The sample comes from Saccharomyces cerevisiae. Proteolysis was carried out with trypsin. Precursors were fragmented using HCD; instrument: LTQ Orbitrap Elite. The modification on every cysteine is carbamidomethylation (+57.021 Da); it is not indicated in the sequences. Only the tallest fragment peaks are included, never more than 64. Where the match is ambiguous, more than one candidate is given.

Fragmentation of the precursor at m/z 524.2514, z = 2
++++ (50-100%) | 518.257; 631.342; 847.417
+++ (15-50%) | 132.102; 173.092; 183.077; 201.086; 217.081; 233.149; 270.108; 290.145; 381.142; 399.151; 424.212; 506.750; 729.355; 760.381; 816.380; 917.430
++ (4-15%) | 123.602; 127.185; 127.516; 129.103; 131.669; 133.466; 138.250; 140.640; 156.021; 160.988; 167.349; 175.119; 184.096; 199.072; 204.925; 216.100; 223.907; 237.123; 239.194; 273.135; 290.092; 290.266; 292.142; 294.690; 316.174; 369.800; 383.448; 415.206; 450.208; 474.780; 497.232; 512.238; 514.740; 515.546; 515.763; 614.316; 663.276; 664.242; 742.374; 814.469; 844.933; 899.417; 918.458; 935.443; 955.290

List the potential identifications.
EASELK(+100.02)DR
Match probability: 99%

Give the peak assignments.
m/z 175.119: y1
m/z 290.145: y2
m/z 518.257: y3
m/z 631.342: y4
m/z 316.174: y4++
m/z 760.381: y5
m/z 847.417: y6
m/z 424.212: y6++
m/z 918.458: y7
m/z 201.086: b2
m/z 614.316: y4-NH3
m/z 742.374: y5-H2O
m/z 415.206: y6-H2O++
m/z 183.077: b2-H2O
m/z 270.108: b3-H2O
m/z 399.151: b4-H2O
m/z 512.238: b5-H2O
m/z 173.092: a2
m/z 199.072: internal SE-H2O
m/z 217.081: internal SE